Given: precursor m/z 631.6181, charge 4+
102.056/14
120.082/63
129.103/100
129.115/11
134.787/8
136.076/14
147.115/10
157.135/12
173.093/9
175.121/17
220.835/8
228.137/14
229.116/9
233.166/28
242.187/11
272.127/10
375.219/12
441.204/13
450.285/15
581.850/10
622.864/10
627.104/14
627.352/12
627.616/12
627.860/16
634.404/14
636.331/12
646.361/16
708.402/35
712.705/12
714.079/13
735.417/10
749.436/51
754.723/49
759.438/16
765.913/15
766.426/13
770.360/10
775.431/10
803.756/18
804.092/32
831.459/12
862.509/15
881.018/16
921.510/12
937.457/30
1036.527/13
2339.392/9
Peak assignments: 175.121: y1 +R, 450.285: y3 +FK, 634.404: y5 +AL, 749.436: y6 +D, 375.219: y6++, 862.509: y7 +L, 708.402: y12++, 272.127: b3 +EAA, 831.459: b16++, 765.913: b15-H2O++, 102.056: a1, 173.093: a2, 627.104: parent-H2O++++, 627.352: parent-NH3++++, 120.082: imm(F), 129.115: imm(R)
Interpretation: EAAIKPLGEAKPDLDLLDALFKR
Chance of being right: 90%
Mods: none
Cleavages seen: 7 of 22
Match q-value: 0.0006
Precursor neutral mass: 2522.443 Da

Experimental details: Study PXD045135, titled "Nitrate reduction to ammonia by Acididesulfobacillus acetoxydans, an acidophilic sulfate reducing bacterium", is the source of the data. Species of origin: Acididesulfobacillus acetoxydans. Experimental condition: strain: DSM 29876; material: cells; medium: anoxic basal medium with glycerol and yeast extract; time: mid-exponential phase; treatment: nitrate as electron acceptor (20 mM nitrate). Cleavage enzyme: trypsin. The mass spectrometer used was Orbitrap Exploris 480, with HCD as the fragmentation method.